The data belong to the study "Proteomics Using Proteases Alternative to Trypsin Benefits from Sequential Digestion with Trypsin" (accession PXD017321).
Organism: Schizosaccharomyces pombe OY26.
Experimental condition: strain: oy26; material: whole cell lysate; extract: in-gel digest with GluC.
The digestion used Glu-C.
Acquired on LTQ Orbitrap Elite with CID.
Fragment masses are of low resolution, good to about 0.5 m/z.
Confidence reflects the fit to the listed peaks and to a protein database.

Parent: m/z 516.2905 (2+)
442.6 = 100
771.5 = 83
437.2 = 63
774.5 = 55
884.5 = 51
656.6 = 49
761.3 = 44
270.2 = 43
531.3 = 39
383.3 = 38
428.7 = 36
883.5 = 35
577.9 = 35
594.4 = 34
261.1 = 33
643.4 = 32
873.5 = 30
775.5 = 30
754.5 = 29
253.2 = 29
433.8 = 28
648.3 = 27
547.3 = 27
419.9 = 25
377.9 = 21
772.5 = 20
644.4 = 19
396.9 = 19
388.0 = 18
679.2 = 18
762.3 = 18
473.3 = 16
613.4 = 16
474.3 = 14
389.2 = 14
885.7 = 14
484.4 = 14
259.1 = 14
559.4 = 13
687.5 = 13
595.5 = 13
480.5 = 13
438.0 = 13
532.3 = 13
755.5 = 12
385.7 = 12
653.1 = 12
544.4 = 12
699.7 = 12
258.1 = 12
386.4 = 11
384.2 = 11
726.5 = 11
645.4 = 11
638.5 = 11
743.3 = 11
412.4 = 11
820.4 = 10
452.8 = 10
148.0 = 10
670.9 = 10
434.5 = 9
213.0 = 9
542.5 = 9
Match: SAVSKGLQIE - near certain
Mods: none | Molecular formula: C44H78N12O16 | Calculated monoisotopic mass: 1030.5659 Da | Error: +0.6 ppm | Intensity explained: 35% | Cleavages seen: 7 of 9 | Organism: Schizosaccharomyces pombe
Annotation: y1+ = 148.0, y2+ = 261.1, y3+ = 389.2, y5+ = 559.4, y6+ = 687.5, y7+ = 774.5, y7++ = 388.0, y8+ = 873.5, y8++ = 437.2, b3+ = 258.1, b5+ = 473.3, b7+ = 643.4, b8+ = 771.5, b9+ = 884.5, b8-NH3+ = 754.5, b8-NH3+ isotope = 755.5, b8+ isotope = 772.5, y7+ isotope = 775.5